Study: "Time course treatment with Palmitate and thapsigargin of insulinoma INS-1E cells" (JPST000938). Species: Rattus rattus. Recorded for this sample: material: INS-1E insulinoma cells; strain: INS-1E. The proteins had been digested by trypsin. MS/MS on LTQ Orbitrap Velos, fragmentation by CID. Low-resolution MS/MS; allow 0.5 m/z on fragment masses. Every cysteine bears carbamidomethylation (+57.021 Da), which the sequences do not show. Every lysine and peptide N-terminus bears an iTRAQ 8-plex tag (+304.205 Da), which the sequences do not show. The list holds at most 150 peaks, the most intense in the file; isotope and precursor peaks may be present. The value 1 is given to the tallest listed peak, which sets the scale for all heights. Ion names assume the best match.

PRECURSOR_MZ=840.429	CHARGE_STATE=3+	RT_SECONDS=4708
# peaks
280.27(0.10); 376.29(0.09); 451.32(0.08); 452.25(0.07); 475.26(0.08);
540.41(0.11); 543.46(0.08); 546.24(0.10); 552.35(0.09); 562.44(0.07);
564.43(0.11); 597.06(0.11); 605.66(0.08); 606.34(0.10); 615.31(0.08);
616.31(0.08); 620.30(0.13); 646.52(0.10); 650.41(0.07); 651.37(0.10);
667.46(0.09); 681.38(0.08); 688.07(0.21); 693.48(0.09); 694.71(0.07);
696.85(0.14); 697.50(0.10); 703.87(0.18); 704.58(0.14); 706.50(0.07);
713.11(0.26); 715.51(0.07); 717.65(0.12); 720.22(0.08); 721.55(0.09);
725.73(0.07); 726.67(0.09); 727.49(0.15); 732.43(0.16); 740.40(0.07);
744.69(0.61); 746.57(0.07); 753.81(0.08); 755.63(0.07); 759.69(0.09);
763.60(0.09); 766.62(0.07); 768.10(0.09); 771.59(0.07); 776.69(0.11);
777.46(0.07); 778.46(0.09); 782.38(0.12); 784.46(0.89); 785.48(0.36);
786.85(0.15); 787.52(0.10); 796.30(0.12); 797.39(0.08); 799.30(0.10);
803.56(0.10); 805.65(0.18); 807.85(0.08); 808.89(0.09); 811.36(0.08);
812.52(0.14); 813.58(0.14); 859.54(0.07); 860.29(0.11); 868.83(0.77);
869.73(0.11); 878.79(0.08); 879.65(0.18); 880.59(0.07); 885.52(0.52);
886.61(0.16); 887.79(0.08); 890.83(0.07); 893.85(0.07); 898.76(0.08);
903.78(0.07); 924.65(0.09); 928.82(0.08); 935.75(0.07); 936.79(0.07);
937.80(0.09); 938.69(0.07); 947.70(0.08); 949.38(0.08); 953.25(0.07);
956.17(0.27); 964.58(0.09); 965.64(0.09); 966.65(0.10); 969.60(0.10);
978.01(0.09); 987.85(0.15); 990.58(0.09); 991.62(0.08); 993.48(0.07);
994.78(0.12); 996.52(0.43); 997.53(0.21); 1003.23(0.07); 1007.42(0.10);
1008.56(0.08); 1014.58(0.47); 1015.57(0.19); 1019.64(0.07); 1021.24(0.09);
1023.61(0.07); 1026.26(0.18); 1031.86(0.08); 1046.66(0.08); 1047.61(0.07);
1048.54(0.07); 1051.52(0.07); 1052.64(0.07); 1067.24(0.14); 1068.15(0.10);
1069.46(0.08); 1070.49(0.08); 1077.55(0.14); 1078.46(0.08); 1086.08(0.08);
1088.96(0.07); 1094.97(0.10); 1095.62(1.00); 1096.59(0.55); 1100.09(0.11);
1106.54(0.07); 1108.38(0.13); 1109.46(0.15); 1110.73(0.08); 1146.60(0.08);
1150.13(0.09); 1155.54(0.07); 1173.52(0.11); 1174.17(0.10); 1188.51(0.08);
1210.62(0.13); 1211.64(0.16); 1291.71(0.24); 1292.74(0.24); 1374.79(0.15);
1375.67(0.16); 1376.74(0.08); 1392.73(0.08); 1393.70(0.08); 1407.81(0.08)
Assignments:
- 784.46: y6
- 885.52: y7
- 1014.58: y8
- 713.11: y12^2+
- 376.29: b1
- 732.43: b5
- 879.65: b6
- 966.65: b7
- 1095.62: b8
- 1291.71: b10
- 646.52: b10^2+
- 1392.73: b11
- 696.85: b11^2+
- 868.83: b14^2+
- 1026.26: b17^2+
- 451.32: y3-H2O
- 996.52: y8-H2O
- 1374.79: b11-H2O
- 744.69: b12-H2O^2+
- 859.54: b14-H2O^2+
- 785.48: y6 13C
- 880.59: b6 13C
- 886.61: y7 13C
- 1015.57: y8 13C
- 1096.59: b8 13C
- 1393.70: b11 13C
Match: AVAGEFSEPVTLETPAFM[+15.9949]FR
Reliability: 0.99
Mods: oxidation on M18
Calculated mass: 2518.2721 Da
Cleavages seen: 11 of 19
Residues whose order the peaks leave open: V2-E5, P9-V10, P15-F17, M18-R20